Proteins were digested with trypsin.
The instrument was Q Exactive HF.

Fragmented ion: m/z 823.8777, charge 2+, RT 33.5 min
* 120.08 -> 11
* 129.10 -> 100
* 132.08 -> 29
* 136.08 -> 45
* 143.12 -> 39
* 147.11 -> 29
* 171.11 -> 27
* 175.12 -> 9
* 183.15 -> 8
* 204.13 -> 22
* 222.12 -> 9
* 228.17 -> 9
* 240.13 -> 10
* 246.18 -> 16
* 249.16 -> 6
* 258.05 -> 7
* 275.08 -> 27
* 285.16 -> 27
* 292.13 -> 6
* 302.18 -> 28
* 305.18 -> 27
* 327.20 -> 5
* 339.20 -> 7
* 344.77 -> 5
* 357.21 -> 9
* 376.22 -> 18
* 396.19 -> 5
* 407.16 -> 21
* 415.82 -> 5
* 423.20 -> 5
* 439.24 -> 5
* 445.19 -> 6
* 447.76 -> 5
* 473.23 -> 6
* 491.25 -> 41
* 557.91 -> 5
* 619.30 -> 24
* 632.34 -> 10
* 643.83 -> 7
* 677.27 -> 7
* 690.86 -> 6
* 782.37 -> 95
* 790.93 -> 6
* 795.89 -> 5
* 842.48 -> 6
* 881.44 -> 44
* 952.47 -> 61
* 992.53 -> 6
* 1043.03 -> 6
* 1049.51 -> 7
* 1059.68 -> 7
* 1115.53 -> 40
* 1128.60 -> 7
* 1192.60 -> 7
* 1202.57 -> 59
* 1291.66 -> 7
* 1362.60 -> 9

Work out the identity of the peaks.
129.10 = y1-H2O, 136.08 = immonium Y, 143.12 = a2, 147.11 = y1, 171.11 = b2, 204.13 = y2, 275.08 = internal NC[Carbamidomethyl], 285.16 = b3, 292.13 = internal YQ, 305.18 = y3, 376.22 = y4, 407.16 = internal YQD, 445.19 = b4, 473.23 = y5-H2O, 491.25 = y5, 619.30 = y6, 677.27 = b6-H2O, 782.37 = y7, 881.44 = y8, 952.47 = y9, 1115.53 = y10, 1202.57 = y11, 1362.60 = y12

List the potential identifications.
1. GLNC[Carbamidomethyl]SYAVYQDATGK (confidence 0.99)

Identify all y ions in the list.
y1, y2, y3, y4, y5, y6, y7, y8, y9, y10, y11 and y12.

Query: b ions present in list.
b2, b3 and b4.

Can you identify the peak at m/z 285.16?
That's b3 at m/z 285.16, in other words the first 3 residues (GLN), charge 1+.

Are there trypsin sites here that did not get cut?
No, none.